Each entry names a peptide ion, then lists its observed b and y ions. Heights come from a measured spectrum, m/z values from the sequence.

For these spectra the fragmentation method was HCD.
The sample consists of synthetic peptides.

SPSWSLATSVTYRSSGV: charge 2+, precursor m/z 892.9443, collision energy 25
458.203: 312 (b4); 505.273: 125 (y5); 545.235: 154 (b5); 658.320: 142 (b6); 668.336: 334 (y6);
729.357: 336 (b7); 762.378: 172 (b14++); 769.384: 709 (y7); 830.404: 143 (b8); 849.428: 175 (y16++);
868.452: 368 (y8); 955.484: 799 (y9); 1056.532: 999 (y10); 1127.569: 790 (y11); 1240.653: 280 (y12);
1327.685: 666 (y13); 1600.797: 149 (y15)

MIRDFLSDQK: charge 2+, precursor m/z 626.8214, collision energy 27
147.113: 280 (y1); 275.171: 447 (y2); 390.198: 45 (y3); 432.226: 39 (b7++); 477.230: 101 (y4);
489.739: 60 (b8++); 516.260: 72 (b4); 553.769: 42 (b9++); 590.314: 46 (y5); 663.328: 37 (b5);
737.383: 64 (y6); 776.412: 184 (b6); 852.410: 34 (y7); 863.444: 149 (b7); 978.471: 999 (b8);
1106.530: 263 (b9)

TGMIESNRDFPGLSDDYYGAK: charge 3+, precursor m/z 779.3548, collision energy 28
147.113: 36 (y1); 159.076: 107 (b2); 218.150: 26 (y2); 275.171: 97 (y3); 290.117: 450 (b3);
403.201: 78 (b4); 438.235: 80 (y4); 459.696: 7 (y8++); 502.727: 71 (b9++); 532.244: 35 (b5);
576.261: 23 (b10++); 593.275: 462 (y11++); 601.298: 118 (y5); 619.276: 11 (b6); 624.788: 8 (b11++);
653.298: 47 (b12++); 666.809: 31 (y12++); 709.840: 12 (b13++); 716.325: 101 (y6); 802.373: 26 (y14++);
831.352: 105 (y7); 859.394: 104 (y15++); 902.910: 490 (y16++); 918.384: 361 (y8); 967.432: 999 (y17++);
1004.447: 101 (b9); 1023.974: 613 (y18++); 1031.468: 89 (y9); 1088.490: 196 (y10); 1089.494: 222 (y19++);
1118.005: 83 (y20++); 1151.515: 243 (b10); 1185.542: 267 (y11); 1305.589: 31 (b12); 1332.611: 12 (y12);
1447.638: 10 (y13)

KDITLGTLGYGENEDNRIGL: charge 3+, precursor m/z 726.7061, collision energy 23
132.102: 194 (y1); 189.123: 828 (y2); 244.129: 60 (b2); 302.207: 275 (y3); 357.213: 235 (b3);
365.211: 47 (b7++); 421.753: 51 (b8++); 450.263: 161 (b9++); 458.261: 140 (b4); 458.309: 155 (y4);
465.736: 250 (y8++); 530.257: 69 (y9++); 531.795: 140 (b10++); 558.768: 229 (y10++); 560.306: 131 (b11++);
571.345: 426 (b5); 572.352: 425 (y5); 624.827: 180 (b12++); 628.366: 159 (b6); 640.299: 271 (y11++);
668.810: 260 (y12++); 681.849: 131 (b13++); 687.378: 999 (y6); 725.352: 300 (y13++); 729.414: 584 (b7);
746.370: 338 (b14++); 803.883: 61 (b15++); 804.387: 192 (y15++); 816.421: 471 (y7); 842.498: 489 (b8);
860.905: 105 (b16++); 860.929: 105 (y16++); 899.520: 885 (b9); 930.464: 922 (y8); 938.955: 711 (b17++);
995.497: 803 (b18++); 1024.008: 278 (b19++); 1059.506: 200 (y9); 1062.583: 476 (b10); 1116.528: 556 (y10);
1119.604: 209 (b11); 1248.647: 195 (b12); 1279.591: 70 (y11); 1336.613: 96 (y12)

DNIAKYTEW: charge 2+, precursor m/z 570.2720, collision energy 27
205.097: 628 (y1); 230.077: 999 (b2); 334.140: 43 (y2); 343.161: 220 (b3); 403.706: 4 (b7++);
414.198: 105 (b4); 435.187: 19 (y3); 455.737: 27 (y7++); 468.227: 5 (b8++); 542.293: 27 (b5);
598.251: 43 (y4); 705.357: 77 (b6); 726.346: 177 (y5); 797.383: 660 (y6); 806.404: 81 (b7);
910.467: 202 (y7); 935.447: 245 (b8)

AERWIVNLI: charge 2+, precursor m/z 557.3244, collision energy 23
132.102: 200 (y1); 201.087: 30 (b2); 245.186: 294 (y2); 359.229: 97 (y3); 435.235: 429 (b7++);
458.297: 47 (y4); 491.777: 588 (b8++); 543.267: 25 (b4); 656.352: 279 (b5); 755.420: 561 (b6);
869.463: 999 (b7); 913.562: 23 (y7); 982.547: 467 (b8)

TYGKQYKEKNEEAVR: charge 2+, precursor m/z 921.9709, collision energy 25
175.119: 202 (y1); 345.224: 144 (y3); 450.235: 130 (b4); 474.267: 234 (y4); 578.293: 227 (b5);
717.353: 158 (y6); 741.357: 229 (b6); 761.405: 199 (y12++); 789.915: 999 (y13++); 845.448: 325 (y7);
869.452: 289 (b7); 871.447: 197 (y14++); 974.490: 344 (y8); 998.494: 298 (b8); 1102.585: 336 (y9);
1126.589: 228 (b9); 1265.648: 366 (y10); 1393.707: 288 (y11); 1668.823: 167 (b14)

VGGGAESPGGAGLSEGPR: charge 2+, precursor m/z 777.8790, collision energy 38
157.097: 90 (b2); 175.119: 109 (y1); 329.193: 245 (y3); 499.257: 117 (y11++); 545.268: 88 (y5);
715.373: 138 (y7); 786.410: 54 (y8); 843.432: 71 (y9); 900.453: 236 (y10); 997.506: 999 (y11);
1084.538: 295 (y12); 1213.581: 119 (y13)

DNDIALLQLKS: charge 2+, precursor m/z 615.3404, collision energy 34
106.050: 30 (y1); 230.077: 375 (b2); 234.145: 209 (y2); 345.104: 999 (b3); 347.229: 139 (y3);
458.188: 81 (b4); 475.287: 121 (y4); 529.225: 74 (b5); 562.819: 3 (b10++); 588.372: 154 (y5);
642.309: 35 (b6); 701.456: 127 (y6); 755.393: 7 (b7); 772.493: 356 (y7); 883.452: 4 (b8);
885.577: 70 (y8); 996.536: 3 (b9); 1000.604: 54 (y9); 1124.631: 5 (b10)

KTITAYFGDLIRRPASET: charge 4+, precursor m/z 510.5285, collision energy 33
120.066: 111 (y1); 222.644: 5 (b4++); 230.150: 21 (b2); 258.163: 4 (b5++); 343.234: 42 (b3);
405.554: 4 (y11+++); 408.720: 3 (y7++); 413.229: 3 (b7++); 444.282: 51 (b4); 454.577: 24 (y12+++);
465.262: 13 (y8++); 504.230: 17 (y5); 508.932: 8 (y13+++); 515.319: 395 (b5); 521.804: 208 (y9++);
579.317: 80 (y10++); 607.828: 999 (y11++); 640.683: 19 (b17+++); 678.382: 168 (b6); 681.362: 981 (y12++);
690.388: 4 (b12++); 762.894: 191 (y13++); 798.412: 37 (y14++); 816.432: 3 (y7); 848.936: 6 (y15++);
882.472: 8 (b8)

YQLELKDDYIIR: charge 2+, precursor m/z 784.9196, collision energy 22
175.119: 261 (y1); 288.203: 99 (y2); 292.129: 799 (b2); 401.287: 43 (y3); 405.213: 353 (b3);
534.256: 406 (b4); 564.350: 546 (y4); 582.817: 35 (y9++); 639.359: 999 (y10++); 647.340: 315 (b5);
679.377: 263 (y5); 703.388: 261 (y11++); 794.404: 571 (y6); 890.462: 214 (b7); 922.499: 497 (y7);
1005.489: 332 (b8); 1035.583: 415 (y8); 1164.626: 327 (y9); 1277.710: 393 (y10); 1281.636: 79 (b10);
1394.720: 80 (b11)

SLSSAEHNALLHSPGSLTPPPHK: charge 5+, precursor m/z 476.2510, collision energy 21
147.113: 37 (y1); 201.123: 351 (b2); 284.172: 16 (y2); 288.169: 606 (y5++); 338.692: 96 (y6++);
344.194: 21 (y10+++); 381.224: 75 (y3); 467.261: 56 (y9++); 478.277: 325 (y4); 501.251: 11 (b15+++);
515.788: 55 (y10++); 530.262: 59 (b16+++); 559.304: 48 (y11++); 575.330: 999 (y5); 601.639: 54 (b18+++);
668.353: 45 (y19+++); 674.336: 21 (b13++); 676.378: 77 (y6); 751.373: 373 (b15++); 794.889: 194 (b16++);
851.431: 60 (b17++)

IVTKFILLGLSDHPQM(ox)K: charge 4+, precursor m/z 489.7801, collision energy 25
147.113: 38 (y1); 213.160: 157 (b2); 294.148: 19 (y2); 328.663: 35 (y5++); 351.731: 24 (b6++);
381.194: 99 (y10+++); 408.273: 46 (b7++); 418.889: 24 (y11+++); 429.692: 108 (y7++); 486.234: 123 (y8++);
514.745: 999 (y9++); 519.260: 116 (y4); 548.304: 70 (y14+++); 571.287: 599 (y10++); 581.987: 478 (y15+++);
589.371: 56 (b5); 615.010: 275 (y16+++); 627.829: 139 (y11++); 656.318: 31 (y5); 684.371: 74 (y12++);
702.455: 206 (b6); 757.905: 182 (y13++); 815.539: 285 (b7); 821.953: 37 (y14++); 858.377: 45 (y7)